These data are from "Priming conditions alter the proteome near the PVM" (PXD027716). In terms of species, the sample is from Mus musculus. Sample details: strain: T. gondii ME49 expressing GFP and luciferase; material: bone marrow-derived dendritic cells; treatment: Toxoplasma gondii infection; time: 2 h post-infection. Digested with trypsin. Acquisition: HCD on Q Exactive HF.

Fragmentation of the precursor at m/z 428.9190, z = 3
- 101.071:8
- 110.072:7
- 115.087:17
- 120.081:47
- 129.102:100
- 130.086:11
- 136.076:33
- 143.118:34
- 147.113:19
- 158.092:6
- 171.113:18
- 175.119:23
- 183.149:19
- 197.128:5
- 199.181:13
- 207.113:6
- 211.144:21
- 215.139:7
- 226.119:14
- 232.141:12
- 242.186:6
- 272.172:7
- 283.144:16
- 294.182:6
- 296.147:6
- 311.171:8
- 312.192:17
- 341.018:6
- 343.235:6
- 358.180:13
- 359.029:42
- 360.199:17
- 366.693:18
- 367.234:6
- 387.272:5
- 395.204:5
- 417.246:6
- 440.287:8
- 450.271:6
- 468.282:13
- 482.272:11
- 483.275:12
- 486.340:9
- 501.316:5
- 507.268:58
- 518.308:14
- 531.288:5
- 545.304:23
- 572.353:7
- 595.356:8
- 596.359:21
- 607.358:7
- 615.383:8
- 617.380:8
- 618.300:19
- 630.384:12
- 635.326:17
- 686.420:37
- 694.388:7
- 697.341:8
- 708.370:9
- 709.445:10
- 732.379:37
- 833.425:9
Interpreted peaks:
y1	175.119
y2	232.141
y3	360.199
y4	507.268
y5	635.326
y6	732.379
y6++	366.693
y7	833.425
b2	242.186
y1-NH3	158.092
y5-NH3	618.300
y6-NH3++	358.180
b9-H2O++	518.308
PLT-H2O internal	294.182
PLT internal	312.192
KPLT internal	440.287
Q immonium	101.071
F immonium	120.081
Best match: IKPLTPQFQGR, almost certain
Mods: none | Calculated mass: 1283.7350 Da | Precursor error: +0.1 ppm | Backbone bonds with an ion: 8 of 10 | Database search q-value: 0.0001 | Protein: Integrin alpha-L (Itgal, P24063) | Residues: 654-664 | Species: Mus musculus | Order not shown by the fragments: I1-K2, P3-L4